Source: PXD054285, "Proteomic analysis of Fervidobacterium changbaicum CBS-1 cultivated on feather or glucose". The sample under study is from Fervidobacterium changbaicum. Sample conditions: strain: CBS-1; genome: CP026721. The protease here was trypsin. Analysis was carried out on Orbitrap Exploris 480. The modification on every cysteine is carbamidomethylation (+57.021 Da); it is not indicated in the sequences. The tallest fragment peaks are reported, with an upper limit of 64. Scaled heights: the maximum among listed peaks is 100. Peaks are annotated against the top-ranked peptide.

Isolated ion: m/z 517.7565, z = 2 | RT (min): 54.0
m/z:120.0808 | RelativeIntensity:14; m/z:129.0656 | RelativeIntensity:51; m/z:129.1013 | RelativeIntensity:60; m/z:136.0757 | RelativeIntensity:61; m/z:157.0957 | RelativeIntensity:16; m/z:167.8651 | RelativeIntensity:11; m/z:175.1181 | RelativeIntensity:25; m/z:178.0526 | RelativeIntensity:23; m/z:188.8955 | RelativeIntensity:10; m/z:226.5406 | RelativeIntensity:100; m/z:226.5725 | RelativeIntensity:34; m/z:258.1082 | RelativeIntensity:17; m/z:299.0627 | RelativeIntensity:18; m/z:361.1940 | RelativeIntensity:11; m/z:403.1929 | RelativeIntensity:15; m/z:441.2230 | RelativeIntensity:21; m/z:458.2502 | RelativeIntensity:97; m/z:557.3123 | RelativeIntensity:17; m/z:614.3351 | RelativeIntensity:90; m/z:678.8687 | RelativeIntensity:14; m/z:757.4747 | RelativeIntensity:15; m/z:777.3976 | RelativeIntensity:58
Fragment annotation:
- 175.1181: y1 +R
- 361.1940: y2 +W
- 458.2502: y3 +P
- 557.3123: y4 +V
- 614.3351: y5 +G
- 777.3976: y6 +Y
- 129.0656: b2 +GA
- 258.1082: b3 +E
- 441.2230: y3-17
- 129.1013: int. GV-28
- 157.0957: int. GV
- 136.0757: immonium Y
Top candidate: GAEYGVPWR
Confidence: 99%
Modified residues: none
Formula: C48H67N13O13
Calculated mass: 1033.4981 Da
Mass error: +0.3 ppm
Share of listed intensity explained: 67%
Backbone bonds with an ion: 7 of 8
Neutral mass: 1033.498 Da
Residues the ladder does not order: G1-A2